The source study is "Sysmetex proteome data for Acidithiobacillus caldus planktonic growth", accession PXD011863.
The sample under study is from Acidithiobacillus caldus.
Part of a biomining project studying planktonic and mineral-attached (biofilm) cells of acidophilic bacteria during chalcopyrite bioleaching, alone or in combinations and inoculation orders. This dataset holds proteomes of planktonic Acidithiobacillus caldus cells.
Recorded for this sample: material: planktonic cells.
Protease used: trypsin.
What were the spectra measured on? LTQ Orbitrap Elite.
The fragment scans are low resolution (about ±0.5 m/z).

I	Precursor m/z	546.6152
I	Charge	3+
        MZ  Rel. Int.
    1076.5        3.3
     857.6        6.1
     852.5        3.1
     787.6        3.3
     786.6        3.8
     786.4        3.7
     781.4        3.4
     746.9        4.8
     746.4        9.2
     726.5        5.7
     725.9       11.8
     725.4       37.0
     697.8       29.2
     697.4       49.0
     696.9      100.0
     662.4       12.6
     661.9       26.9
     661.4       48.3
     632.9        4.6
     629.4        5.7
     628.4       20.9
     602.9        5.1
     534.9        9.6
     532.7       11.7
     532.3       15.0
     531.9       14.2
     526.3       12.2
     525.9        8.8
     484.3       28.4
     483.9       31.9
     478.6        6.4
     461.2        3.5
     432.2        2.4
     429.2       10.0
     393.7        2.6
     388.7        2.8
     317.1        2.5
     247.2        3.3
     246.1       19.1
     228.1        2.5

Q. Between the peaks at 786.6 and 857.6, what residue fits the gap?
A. The step is 71.0; alanine (A) has residue mass 71.0 and matches it.

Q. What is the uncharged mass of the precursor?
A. 1636.824 Da [(m/z − 1.00728) × 3].

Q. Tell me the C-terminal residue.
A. K, lysine.

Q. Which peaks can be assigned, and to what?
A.
m/z 246.1: y2
m/z 628.4: y5
m/z 786.6: y7
m/z 393.7: y7^2
m/z 857.6: y8
m/z 429.2: y8^2
m/z 661.4: y12^2
m/z 725.4: y13^2
m/z 483.9: y13^3
m/z 317.1: b3
m/z 781.4: b7
m/z 852.5: b8
m/z 696.9: b13^2
m/z 746.4: b14^2
m/z 228.1: y2-H2O
m/z 629.4: y5 13C

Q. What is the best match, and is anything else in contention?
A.
- TSKGEFMASAPREVK (confidence 99%)

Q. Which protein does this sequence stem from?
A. Thiosulfate oxidation carrier protein SoxY (BAE27_09545, A0A1E7YLI7), residues 148 to 162 (shared; other genes: 2).

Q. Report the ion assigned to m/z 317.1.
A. The signal at m/z 317.1 is annotated b3: the first 3 residues (TSK), charge 1+.